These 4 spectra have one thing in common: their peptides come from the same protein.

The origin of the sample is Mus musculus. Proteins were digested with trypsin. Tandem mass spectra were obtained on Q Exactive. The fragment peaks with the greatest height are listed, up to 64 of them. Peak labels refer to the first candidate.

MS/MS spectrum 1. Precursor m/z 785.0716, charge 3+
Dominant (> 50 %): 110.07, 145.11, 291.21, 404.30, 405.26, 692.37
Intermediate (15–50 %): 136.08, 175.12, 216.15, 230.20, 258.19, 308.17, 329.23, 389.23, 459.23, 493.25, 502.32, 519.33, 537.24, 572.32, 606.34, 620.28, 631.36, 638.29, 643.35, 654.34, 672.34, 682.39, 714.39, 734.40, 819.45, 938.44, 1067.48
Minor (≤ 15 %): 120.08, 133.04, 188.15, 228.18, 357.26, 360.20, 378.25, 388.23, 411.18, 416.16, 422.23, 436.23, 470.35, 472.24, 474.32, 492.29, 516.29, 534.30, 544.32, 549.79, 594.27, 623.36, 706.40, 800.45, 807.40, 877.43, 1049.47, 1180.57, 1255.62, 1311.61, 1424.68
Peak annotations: {"y1+ +K[iTRAQ4plex]": 291.21, "y2+ +L": 404.30, "y3+ +D": 519.33, "y4+ +Y": 682.39, "y5+ +H": 819.45, "y8+ +YC[Carbamidomethyl]I": 1255.62, "b1+ +[iTRAQ4plex]-A": 216.15, "b2+ +I": 329.23, "b3+ +Y": 492.29, "b4+ +N": 606.34, "b5+ +Q": 734.40, "b6++ +H": 436.23, "b7++ +N": 493.25, "b8++ +L": 549.79, "a1+": 188.15, "a5+": 706.40, "C[Carbamidomethyl]IH internal": 411.18, "HYD internal": 416.16, "immonium H": 110.07, "immonium C(cam)": 133.04, "immonium Y": 136.08, "intact tag": 145.11}
Putative peptide: [iTRAQ4plex]-AIYNQHNLYC[Carbamidomethyl]IHYDLK[iTRAQ4plex]
Certainty: 0.99

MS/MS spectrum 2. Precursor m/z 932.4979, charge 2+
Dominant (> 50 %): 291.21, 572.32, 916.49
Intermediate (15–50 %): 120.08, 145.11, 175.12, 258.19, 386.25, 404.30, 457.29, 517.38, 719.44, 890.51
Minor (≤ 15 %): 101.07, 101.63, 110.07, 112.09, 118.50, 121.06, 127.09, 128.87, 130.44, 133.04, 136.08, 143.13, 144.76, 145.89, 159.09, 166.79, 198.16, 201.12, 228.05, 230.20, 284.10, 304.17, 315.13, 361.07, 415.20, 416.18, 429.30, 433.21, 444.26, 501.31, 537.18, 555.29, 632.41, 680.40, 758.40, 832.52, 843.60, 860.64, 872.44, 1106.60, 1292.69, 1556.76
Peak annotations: {"y1+ +K[iTRAQ4plex]": 291.21, "y2+ +L": 404.30, "y3+ +L": 517.38, "y4+ +D": 632.41, "y5+ +S": 719.44, "y6+ +L": 832.52, "y8+ +NC[Carbamidomethyl]": 1106.60, "y9+ +W": 1292.69, "b1+ +[iTRAQ4plex]-L": 258.19, "b2+ +Q": 386.25, "b3+ +A": 457.29, "b4+ +D": 572.32, "b5+ +W": 758.40, "b6+ +N": 872.44, "b4-NH3+": 555.29, "b12-NH3+": 1556.76, "a1+": 230.20, "a3+": 429.30, "LS internal": 201.12, "QAD internal": 315.13, "immonium Q": 101.07, "immonium C(cam)": 133.04, "immonium W": 159.09, "intact tag": 145.11}
Putative peptide: [iTRAQ4plex]-LQADWNC[Carbamidomethyl]LSDLLK[iTRAQ4plex]
Certainty: 0.99

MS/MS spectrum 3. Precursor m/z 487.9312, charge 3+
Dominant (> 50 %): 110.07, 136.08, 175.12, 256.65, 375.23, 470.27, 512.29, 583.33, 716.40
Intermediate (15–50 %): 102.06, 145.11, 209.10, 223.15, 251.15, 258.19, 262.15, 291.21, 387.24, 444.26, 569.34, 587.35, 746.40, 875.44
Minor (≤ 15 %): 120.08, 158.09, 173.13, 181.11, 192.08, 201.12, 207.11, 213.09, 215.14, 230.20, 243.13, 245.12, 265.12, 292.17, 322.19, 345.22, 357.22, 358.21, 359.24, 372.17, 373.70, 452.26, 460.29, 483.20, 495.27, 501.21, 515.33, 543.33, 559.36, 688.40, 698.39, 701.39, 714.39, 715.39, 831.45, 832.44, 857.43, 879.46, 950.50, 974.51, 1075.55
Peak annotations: {"y1+ +R": 175.12, "y2+ +S": 262.15, "y3+ +I": 375.23, "y4+ +H": 512.29, "y4++": 256.65, "y5+ +A": 583.33, "y5++": 292.17, "y6+ +Y": 746.40, "y6++": 373.70, "y7+ +E": 875.44, "y8+ +V": 974.51, "y9+ +T": 1075.55, "b1+ +[iTRAQ4plex]-L": 258.19, "b2+ +E": 387.24, "b4+ +TV": 587.35, "b5+ +E": 716.40, "b6+ +Y": 879.46, "b7+ +A": 950.50, "y1-NH3+": 158.09, "y2-NH3+": 245.12, "y3-H2O+": 357.22, "y3-NH3+": 358.21, "y4-NH3+": 495.27, "y7-H2O+": 857.43, "b3-H2O+": 470.27, "b4-H2O+": 569.34, "b5-H2O+": 698.39, "a1+": 230.20, "a2+": 359.24, "a3+": 460.29, "a4+": 559.36, "a5+": 688.40, "TV-CO internal": 173.13, "AH-CO internal": 181.11, "TV internal": 201.12, "AH internal": 209.10, "HI-CO internal": 223.15, "HI internal": 251.15, "AHI internal": 322.19, "YAH internal": 372.17, "EYAH internal": 501.21, "immonium E": 102.06, "immonium H": 110.07, "immonium Y": 136.08, "intact tag": 145.11}
Putative peptide: [iTRAQ4plex]-LETVEYAHISR
Certainty: 0.99

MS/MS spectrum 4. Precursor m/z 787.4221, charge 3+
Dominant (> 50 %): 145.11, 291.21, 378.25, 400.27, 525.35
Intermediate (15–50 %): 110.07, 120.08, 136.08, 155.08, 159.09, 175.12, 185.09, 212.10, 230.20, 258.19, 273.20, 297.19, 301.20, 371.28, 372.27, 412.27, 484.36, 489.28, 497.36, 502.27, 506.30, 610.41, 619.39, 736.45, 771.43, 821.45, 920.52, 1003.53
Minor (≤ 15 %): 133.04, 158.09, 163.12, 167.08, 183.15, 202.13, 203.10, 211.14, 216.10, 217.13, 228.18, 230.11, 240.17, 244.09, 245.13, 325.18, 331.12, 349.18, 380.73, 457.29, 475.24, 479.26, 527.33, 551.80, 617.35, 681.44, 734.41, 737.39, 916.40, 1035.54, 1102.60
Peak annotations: {"y1+ +K[iTRAQ4plex]": 291.21, "y2+ +S": 378.25, "y3+ +Q": 506.30, "y4+ +L": 619.39, "y5+ +D": 734.41, "y6+ +S": 821.45, "y7+ +V": 920.52, "y8+ +D": 1035.54, "b1+ +[iTRAQ4plex]-I": 258.19, "b3+ +PG": 412.27, "b4+ +I": 525.35, "b7+ +PGG": 736.45, "y1-H2O+": 273.20, "y3-NH3+": 489.28, "a1+": 230.20, "a4+": 497.36, "PGG internal": 212.10, "GIPG internal": 325.18, "SQD internal": 331.12, "PGIPGG internal": 479.26, "intact tag": 145.11}
Putative peptide: [iTRAQ4plex]-IPGIPGGISSSSQDVSDLQSK[iTRAQ4plex]
Certainty: 0.99

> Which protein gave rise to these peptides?
Beta-1,3-galactosyl-O-glycosyl-glycoprotein beta-1,6-N-acetylglucosaminyltransferase 4 (Gcnt4, E9Q649).

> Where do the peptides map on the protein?
AIYNQHNLYCIHYDLK (153-168), LETVEYAHISR (193-203), LQADWNCLSDLLK (204-216), IPGIPGGISSSSQDVSDLQSK (346-366).

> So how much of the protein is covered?
The peptides cover 61 of the 455 residues, i.e. 13%.